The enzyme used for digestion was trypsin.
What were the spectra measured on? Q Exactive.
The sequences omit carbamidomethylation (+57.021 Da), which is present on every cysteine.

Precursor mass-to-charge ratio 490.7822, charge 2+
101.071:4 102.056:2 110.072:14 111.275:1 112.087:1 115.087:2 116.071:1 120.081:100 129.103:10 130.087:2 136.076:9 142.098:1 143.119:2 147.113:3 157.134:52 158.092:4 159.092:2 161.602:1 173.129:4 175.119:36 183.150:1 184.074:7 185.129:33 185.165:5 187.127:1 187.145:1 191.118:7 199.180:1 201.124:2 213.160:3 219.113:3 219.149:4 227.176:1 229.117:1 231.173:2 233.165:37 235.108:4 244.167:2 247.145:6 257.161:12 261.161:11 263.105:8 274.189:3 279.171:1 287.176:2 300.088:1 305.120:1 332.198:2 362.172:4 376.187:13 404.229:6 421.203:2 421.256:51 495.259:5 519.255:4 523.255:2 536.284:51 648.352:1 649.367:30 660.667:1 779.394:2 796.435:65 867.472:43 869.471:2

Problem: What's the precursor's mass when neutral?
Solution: M = (m/z − 1.00728) × 2 = 979.550 Da.

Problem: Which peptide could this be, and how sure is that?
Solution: IAFIDFVR [0.99]

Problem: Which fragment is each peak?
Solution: y1+ at 175.119 | y2+ at 274.189 | y3+ at 421.256 | y4+ at 536.284 | y5+ at 649.367 | y6+ at 796.435 | y7+ at 867.472 | b2+ at 185.129 | b3+ at 332.198 | y1-NH3+ at 158.092 | y2-NH3+ at 257.161 | y3-NH3+ at 404.229 | y4-NH3+ at 519.255 | a2+ at 157.134 | int(AF-CO) at 191.118 | int(ID-CO) at 201.124 | int(AF) at 219.113 | int(FV-CO) at 219.149 | int(ID) at 229.117 | int(FI-CO) at 233.165 | int(DF-CO) at 235.108 | int(FV) at 247.145 | int(FI) at 261.161 | int(DF) at 263.105 | int(DFV) at 362.172 | int(FID) at 376.187 | int(FIDF) at 523.255 | Imm-R-NH3 at 112.087 | Imm-F at 120.081

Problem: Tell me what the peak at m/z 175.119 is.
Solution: That's y1+ at m/z 175.119, in other words the last residue (R), charge 1+.

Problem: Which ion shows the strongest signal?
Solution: The peak at m/z 120.081 is the ion Imm-F, which here means the immonium ion of phenylalanine.